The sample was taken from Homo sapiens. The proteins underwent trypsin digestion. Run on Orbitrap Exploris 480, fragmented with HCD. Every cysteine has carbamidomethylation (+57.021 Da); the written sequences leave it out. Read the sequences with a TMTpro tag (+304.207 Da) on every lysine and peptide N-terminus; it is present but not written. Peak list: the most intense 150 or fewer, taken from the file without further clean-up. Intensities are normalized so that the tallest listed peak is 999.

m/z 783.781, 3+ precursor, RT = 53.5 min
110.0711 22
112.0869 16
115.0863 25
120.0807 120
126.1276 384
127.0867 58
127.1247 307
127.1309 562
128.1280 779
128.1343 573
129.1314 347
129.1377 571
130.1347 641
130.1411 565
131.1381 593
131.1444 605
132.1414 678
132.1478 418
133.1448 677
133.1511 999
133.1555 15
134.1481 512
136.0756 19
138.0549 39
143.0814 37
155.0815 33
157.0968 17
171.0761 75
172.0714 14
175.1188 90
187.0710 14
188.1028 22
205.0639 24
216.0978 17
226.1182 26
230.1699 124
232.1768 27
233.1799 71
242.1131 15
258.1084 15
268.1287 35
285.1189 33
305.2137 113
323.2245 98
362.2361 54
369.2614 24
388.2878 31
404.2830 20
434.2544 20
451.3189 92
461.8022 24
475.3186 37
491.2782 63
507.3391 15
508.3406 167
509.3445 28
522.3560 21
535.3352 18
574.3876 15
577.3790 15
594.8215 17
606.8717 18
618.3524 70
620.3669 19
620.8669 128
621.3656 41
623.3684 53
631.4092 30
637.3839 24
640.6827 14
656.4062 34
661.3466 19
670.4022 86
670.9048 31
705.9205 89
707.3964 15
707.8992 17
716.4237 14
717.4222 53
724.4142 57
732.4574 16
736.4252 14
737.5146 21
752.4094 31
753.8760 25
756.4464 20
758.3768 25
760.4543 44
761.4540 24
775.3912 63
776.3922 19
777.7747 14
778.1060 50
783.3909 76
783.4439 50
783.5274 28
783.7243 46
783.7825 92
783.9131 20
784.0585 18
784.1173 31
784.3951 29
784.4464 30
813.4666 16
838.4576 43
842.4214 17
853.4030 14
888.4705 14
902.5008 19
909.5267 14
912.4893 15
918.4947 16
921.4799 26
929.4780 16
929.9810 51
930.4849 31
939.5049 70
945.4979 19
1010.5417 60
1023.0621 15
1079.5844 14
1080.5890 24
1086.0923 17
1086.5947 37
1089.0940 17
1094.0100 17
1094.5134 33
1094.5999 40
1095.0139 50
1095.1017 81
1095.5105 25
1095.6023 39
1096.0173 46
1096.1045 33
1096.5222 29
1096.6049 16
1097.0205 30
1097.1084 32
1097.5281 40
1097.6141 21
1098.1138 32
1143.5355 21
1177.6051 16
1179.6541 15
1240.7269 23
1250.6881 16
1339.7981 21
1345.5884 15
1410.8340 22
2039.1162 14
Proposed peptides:
1) KQGFGNVATNTDGK 0.99
Molecular formula: C84[13C]21H172N22[15N]6O31 | Intensity explained: 77% | Organism: Homo sapiens | Termini: one end was not made by the enzyme | Residues the ladder does not order: Q2-G3, G5-N6
Explained peaks: {"133.1511": "reporter ion", "128.1280": "reporter ion", "132.1414": "reporter ion", "133.1448": "reporter ion", "130.1347": "reporter ion", "131.1444": "reporter ion", "131.1381": "reporter ion", "128.1343": "reporter ion", "129.1377": "reporter ion", "130.1411": "reporter ion", "127.1309": "reporter ion", "134.1481": "reporter ion", "132.1478": "reporter ion", "126.1276": "reporter ion", "129.1314": "reporter ion", "127.1247": "reporter ion", "508.3406": "y2", "620.8669": "b6++", "120.0807": "imm. F", "305.2137": "tag ion", "451.3189": "y1", "783.7825": "prec+++", "705.9205": "b8++", "670.4022": "b7++", "939.5049": "y6", "1010.5417": "y7", "724.4142": "y4", "623.3684": "y3", "778.1060": "prec-NH3+++", "838.4576": "y5", "621.3656": "b6++ isotope", "670.9048": "b7++ isotope", "784.1173": "prec+++ isotope", "784.4464": "prec+++ 2nd isotope", "509.3445": "y2 isotope", "461.8022": "b3++", "369.2614": "b1++", "1240.7269": "b6", "1410.8340": "b8", "737.5146": "b1", "1339.7981": "b7", "756.4464": "b9++", "535.3352": "b4++", "813.4666": "b10++", "133.1555": "reporter ion", "777.7747": "prec-H2O+++"}